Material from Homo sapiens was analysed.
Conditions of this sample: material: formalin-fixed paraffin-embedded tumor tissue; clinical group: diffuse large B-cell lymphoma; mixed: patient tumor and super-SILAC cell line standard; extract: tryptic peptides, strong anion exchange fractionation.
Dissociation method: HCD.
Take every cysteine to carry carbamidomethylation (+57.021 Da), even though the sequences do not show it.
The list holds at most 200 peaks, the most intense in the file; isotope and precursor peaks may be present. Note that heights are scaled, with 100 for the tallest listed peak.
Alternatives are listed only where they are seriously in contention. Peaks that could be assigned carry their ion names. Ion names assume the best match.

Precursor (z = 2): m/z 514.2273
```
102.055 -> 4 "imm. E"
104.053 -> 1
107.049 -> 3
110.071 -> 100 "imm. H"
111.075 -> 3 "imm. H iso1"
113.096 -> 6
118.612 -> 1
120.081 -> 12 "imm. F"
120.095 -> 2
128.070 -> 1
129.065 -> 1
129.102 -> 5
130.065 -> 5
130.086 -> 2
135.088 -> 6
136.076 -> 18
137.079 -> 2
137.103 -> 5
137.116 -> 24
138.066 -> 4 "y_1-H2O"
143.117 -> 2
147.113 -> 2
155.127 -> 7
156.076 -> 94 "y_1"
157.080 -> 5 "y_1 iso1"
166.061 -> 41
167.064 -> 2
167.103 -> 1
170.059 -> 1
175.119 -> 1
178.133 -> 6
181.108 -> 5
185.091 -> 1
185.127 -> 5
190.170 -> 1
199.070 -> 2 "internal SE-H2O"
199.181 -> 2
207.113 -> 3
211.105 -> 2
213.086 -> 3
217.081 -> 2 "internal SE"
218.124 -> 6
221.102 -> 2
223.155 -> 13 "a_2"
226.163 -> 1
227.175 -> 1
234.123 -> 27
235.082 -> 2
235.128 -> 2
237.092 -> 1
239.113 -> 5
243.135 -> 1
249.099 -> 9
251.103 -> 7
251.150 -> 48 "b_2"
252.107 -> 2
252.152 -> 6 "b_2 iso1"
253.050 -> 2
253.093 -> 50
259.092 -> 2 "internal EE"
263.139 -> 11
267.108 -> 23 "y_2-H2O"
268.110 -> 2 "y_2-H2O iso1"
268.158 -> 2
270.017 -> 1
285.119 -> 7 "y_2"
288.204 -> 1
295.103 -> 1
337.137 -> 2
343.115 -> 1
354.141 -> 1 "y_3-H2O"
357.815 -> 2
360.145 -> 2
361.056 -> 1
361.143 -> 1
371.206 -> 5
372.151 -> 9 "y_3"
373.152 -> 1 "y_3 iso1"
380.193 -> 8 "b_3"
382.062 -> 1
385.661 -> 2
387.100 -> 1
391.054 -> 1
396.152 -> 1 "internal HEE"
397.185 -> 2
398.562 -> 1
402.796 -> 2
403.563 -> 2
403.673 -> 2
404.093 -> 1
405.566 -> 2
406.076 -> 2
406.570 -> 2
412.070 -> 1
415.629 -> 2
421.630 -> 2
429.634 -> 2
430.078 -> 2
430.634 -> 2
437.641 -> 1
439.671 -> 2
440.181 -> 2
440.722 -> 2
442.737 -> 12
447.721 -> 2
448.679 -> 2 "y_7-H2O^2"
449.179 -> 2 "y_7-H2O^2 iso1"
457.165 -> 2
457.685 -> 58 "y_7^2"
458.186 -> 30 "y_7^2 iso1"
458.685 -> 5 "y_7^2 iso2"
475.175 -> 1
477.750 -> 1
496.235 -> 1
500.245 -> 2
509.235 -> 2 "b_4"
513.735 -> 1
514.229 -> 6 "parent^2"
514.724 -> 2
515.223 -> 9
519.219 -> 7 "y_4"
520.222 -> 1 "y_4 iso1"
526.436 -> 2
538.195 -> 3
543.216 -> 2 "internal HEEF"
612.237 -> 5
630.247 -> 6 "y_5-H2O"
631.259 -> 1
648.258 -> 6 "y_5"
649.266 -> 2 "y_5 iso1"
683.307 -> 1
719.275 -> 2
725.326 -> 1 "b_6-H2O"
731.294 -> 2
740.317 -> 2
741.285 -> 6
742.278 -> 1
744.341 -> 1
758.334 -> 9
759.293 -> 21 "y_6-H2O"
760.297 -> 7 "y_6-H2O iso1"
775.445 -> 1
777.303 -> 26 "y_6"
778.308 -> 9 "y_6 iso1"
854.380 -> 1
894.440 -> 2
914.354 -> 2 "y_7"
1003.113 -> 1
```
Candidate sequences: {"IHEEFSEH": "very high, 99%"}
Modified residues: none | Matched intensity: 56% | Observed mass: 1026.440 Da